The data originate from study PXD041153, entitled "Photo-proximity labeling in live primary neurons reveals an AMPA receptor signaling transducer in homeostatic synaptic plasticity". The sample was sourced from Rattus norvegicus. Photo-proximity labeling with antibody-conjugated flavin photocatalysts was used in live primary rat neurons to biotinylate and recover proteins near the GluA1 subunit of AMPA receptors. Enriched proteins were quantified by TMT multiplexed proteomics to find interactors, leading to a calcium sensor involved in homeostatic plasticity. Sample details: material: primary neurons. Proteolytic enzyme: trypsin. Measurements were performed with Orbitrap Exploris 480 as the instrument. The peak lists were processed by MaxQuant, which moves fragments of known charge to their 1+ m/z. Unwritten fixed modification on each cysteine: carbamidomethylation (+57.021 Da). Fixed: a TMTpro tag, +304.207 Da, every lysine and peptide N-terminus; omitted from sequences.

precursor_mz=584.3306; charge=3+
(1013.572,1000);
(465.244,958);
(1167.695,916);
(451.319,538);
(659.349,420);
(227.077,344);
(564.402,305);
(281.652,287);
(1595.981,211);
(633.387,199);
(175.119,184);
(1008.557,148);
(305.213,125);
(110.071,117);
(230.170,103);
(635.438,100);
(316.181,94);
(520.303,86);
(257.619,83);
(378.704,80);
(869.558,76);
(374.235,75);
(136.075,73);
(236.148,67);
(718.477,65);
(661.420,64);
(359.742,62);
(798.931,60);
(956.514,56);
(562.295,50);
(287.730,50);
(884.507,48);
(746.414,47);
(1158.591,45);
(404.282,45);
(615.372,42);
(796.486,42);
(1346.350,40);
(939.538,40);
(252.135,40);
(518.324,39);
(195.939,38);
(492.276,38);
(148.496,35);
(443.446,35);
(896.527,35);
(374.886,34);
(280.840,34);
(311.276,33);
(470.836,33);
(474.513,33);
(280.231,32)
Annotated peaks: [(451.319, "y1"), (564.402, "y2"), (635.438, "y3"), (465.244, "b1"), (562.295, "b2"), (659.349, "b3"), (956.514, "b6"), (305.213, "intact tag")]
Best candidate: CPPPLSCALK
Certainty: 99%
Other possibilities: none in contention
Formula: C65[13C]14H133N15[15N]4O20S2
Error: -3.8 ppm
Explained intensity: 33%
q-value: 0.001
Measured neutral mass: 1749.970 Da